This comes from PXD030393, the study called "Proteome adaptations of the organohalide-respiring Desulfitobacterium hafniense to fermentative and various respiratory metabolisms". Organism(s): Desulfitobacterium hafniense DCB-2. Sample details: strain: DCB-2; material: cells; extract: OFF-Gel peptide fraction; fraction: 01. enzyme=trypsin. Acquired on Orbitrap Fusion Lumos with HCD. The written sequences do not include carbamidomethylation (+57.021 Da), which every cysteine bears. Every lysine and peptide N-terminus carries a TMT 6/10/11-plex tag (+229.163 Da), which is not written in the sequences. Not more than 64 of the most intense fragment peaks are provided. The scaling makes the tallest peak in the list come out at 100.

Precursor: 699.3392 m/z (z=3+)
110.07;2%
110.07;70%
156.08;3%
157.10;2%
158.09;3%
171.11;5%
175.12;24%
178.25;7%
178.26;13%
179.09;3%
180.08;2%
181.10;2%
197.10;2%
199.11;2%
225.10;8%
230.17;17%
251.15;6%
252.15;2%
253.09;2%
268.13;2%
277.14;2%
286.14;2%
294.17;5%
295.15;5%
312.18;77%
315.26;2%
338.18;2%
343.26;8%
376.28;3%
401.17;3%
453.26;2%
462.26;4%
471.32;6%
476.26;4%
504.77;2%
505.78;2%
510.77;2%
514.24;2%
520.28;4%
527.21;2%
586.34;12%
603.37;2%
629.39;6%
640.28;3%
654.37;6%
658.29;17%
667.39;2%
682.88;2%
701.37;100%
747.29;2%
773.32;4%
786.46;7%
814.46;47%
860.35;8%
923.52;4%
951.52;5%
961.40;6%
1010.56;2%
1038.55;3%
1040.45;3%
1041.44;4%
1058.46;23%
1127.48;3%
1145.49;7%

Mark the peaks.
y1+ +R (175.12) | y2+ +H (312.18) | y4+ +SD (514.24) | y6+ +GS (658.29) | y7+ +D (773.32) | y8+ +S (860.35) | y9+ +T (961.40) | y10+ +P (1058.46) | y11+ +S (1145.49) | b1+ +L (343.26) | b2+ +Q (471.32) | b3+ +D (586.34) | b4+ +D (701.37) | b5+ +L (814.46) | b6+ +H (951.52) | b6++ (476.26) | b7+ +S (1038.55) | y1-NH3+ (158.09) | y2-H2O+ (294.17) | y2-NH3+ (295.15) | y6-H2O+ (640.28) | y10-H2O+ (1040.45) | y11-H2O+ (1127.48) | b7-H2O++ (510.77) | a1+ (315.26) | a5+ (786.46) | a6+ (923.52) | a7+ (1010.56) | int. PT-CO (171.11) | int. PT-H2O (181.10) | int. HS-CO (197.10) | int. PT (199.11) | int. HS (225.10) | int. LH (251.15) | int. DH (253.09) | int. SPT-H2O (268.13) | int. SPT (286.14) | int. LHS (338.18) | int. PTSD (401.17) | Imm-H (110.07) | cleaved tag (230.17)

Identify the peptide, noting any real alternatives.
LQDDLHSPTSDGSSDHR
Posterior probability: 0.99

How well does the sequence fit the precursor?
Computed m/z 699.3329, giving +9.0 ppm error.

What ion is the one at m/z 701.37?
m/z 701.37 represents b4+, namely the first 4 residues (LQDD), charge 1+.

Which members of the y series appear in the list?
y1, y2, y4, y6, y7, y8, y9, y10 and y11.